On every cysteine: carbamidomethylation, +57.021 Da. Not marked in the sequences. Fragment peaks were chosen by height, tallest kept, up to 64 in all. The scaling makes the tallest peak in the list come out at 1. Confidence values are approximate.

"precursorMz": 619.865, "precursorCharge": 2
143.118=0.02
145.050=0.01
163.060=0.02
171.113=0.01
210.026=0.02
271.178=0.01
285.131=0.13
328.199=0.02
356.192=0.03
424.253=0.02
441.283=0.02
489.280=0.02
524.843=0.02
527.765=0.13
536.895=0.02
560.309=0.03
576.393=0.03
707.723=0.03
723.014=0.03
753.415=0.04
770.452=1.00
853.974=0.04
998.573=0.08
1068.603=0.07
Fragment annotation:
* 489.280 = y5
* 560.309 = y6 +A
* 770.452 = y8 +PL
* 1068.603 = y12
* 171.113 = b2 +GI
* 356.192 = b5 +AGG
* 328.199 = y7-18(2+)
* 753.415 = y8-17
* 143.118 = a2
Best candidate: GIAGGLPLAGVTGR (confidence 90%)
PTMs: none; Share of listed intensity explained: 67%; Source protein: (S)-3-amino-2-methylpropionate transaminase (gabT, A0AAI8ZIR1); Taxon: Clavibacter nebraskensis; Residues the ladder does not order: G1-I2, A3-G5, P7-L8, G10-R14

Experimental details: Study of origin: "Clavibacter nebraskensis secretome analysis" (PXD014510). Organism: Clavibacter nebraskensis NCPPB 2581. Sample conditions: material: bacterial secretome; strain: DOAB232 (weakly aggressive); medium: tomato xylem sap (non-host). The peptides result from digestion with trypsin. Note that the instrument was Q Exactive.